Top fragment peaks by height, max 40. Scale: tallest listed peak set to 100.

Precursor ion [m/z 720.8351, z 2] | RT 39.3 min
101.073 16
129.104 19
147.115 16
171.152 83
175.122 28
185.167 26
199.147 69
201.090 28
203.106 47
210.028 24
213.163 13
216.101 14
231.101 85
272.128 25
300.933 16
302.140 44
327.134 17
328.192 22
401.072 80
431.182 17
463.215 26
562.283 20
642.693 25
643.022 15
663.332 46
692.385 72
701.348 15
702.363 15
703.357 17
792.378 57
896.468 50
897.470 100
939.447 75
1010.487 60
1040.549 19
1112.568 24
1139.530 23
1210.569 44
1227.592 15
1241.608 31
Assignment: TEAEAFETVC[+57.0215]QR
Conf.: 0.99
PTMs: carbamidomethylation on C10; Precursor error: +14.3 ppm; Bond coverage: 9 of 11; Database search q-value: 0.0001; Order taken from the database: T1-E2, C10-Q11
Fragment ions: [(175.122, "y1"), (463.215, "y3"), (562.283, "y4"), (663.332, "y5"), (792.378, "y6"), (939.447, "y7"), (1010.487, "y8"), (1139.530, "y9"), (1210.569, "y10"), (231.101, "b2"), (302.140, "b3"), (431.182, "b4"), (203.106, "a2"), (272.128, "internal-AEA"), (101.073, "imm. Q")]

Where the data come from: The digestion used trypsin. The mass spectrometer used was Q Exactive HF-X, with HCD as the fragmentation method.